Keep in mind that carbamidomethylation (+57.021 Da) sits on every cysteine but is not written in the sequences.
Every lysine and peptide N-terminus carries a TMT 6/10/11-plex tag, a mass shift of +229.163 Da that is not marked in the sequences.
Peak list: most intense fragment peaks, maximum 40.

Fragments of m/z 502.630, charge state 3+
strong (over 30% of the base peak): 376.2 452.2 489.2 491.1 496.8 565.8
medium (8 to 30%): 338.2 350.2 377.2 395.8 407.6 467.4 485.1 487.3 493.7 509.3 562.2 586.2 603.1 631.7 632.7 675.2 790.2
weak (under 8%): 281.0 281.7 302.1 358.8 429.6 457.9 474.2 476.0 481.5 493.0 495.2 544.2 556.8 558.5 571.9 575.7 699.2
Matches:
#1 M(+15.99)NALDLNLK | very high, 99%
PTMs: oxidation on M1
Theoretical neutral mass: 1504.8689 Da
Explained intensity: 71%
Bonds covered: 7 of 8
Species: Mus musculus
Order not fixed by the main ion series: M1-N2
Peak assignments:
376.2 → y1
489.2 → y2
603.1 → y3
302.1 → y3++
358.8 → y4++
491.1 → b2
562.2 → b3
675.2 → b4
338.2 → b4++
790.2 → b5
395.8 → b5++
452.2 → b6++
509.3 → b7++
586.2 → y3-NH3
407.6 → y5-NH3++ or y5-H2O++
565.8 → b8++ or y8++
496.8 → precursor-H2O+++
377.2 → y1 iso1

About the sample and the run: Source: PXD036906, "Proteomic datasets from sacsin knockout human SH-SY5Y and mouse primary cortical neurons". This one is from Mus musculus. Cleaved with trypsin. Fragmentation: CID. The fragment scans are low resolution (about ±0.5 m/z).